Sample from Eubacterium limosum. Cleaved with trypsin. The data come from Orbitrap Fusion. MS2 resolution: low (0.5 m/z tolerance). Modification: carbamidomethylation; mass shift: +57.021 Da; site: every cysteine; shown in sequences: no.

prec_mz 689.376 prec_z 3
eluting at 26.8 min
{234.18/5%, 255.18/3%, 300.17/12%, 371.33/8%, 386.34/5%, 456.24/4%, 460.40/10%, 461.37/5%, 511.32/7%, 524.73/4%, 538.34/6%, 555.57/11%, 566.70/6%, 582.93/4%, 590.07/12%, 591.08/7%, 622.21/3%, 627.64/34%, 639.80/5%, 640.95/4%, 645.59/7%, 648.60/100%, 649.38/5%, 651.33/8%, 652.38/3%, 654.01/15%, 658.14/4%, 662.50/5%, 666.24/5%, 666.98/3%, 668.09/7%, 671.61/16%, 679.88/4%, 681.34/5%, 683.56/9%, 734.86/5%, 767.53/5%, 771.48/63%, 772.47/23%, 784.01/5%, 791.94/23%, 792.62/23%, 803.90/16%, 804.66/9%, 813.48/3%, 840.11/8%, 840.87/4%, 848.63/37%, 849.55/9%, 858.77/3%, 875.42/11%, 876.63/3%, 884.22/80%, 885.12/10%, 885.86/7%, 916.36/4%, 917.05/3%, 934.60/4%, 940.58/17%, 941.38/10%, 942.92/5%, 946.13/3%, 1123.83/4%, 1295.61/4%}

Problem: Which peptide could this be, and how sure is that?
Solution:
  DAIALNKPDKNDPVDILSK - almost certain, 99%

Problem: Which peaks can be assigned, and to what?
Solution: 234.18 (y2) | 300.17 (b3) | 371.33 (b4) | 386.34 (y7^2+) | 460.40 (y4) | 590.07 (y16^3+) | 627.64 (y17^3+) | 648.60 (b12^2+) | 683.56 (parent-H2O^3+) | 734.86 (y13^2+) | 771.48 (y7) | 772.47 (y7 M+1) | 791.94 (y14^2+) | 803.90 (b15^2+) | 848.63 (y15^2+) | 875.42 (y16-H2O^2+ or y16-NH3^2+) | 884.22 (y16^2+) | 917.05 (b17^2+) | 940.58 (y17^2+) | 1295.61 (b12)

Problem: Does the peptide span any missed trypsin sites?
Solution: 1 skipped, after K10.

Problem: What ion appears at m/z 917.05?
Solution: You are looking at b17^2+ at m/z 917.05, which corresponds to the first 17 residues (DAIALNKPDKNDPVDIL), charge 2+.